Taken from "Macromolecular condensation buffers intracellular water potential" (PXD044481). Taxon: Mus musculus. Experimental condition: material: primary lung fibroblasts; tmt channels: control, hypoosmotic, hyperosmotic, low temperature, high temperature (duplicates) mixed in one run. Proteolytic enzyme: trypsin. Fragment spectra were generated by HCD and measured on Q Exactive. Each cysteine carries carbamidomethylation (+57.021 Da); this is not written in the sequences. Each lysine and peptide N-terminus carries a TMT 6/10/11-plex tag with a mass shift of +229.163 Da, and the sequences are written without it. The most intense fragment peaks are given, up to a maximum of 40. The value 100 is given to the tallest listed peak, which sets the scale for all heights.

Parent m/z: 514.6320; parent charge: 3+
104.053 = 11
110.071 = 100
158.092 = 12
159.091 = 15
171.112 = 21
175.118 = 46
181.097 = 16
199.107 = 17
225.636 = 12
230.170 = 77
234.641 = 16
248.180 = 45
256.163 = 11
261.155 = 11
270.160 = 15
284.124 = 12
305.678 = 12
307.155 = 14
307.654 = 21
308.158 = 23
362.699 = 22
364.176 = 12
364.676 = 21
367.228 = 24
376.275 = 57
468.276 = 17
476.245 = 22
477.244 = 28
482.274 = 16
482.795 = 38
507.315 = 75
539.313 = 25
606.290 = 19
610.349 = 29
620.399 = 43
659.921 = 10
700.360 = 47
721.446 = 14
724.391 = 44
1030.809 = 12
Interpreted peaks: 376.275 (y1 +K) | 507.315 (y2 +M) | 620.399 (y3 +I) | 721.446 (y4 +T) | 367.228 (b1 +H) | 468.276 (b2 +T) | 234.641 (b2++) | 539.313 (b3 +A) | 270.160 (b3++) | 610.349 (b4 +A) | 305.678 (b4++) | 724.391 (b5 +N) | 362.699 (b5++) | 225.636 (b2-H2O++) | 261.155 (b3-H2O++) | 171.112 (internal PT-CO) | 181.097 (internal PT-H2O) | 199.107 (internal PT) | 104.053 (M immonium) | 110.071 (H immonium) | 230.170 (tag ion)
Interpretation: HTAANPTIMK
Confidence: almost certain, 99%
Modified residues: only the fixed ones
Precursor mass error: -3.9 ppm
Matched intensity: 61%
Bond coverage: 9 of 9
Order taken from the database: none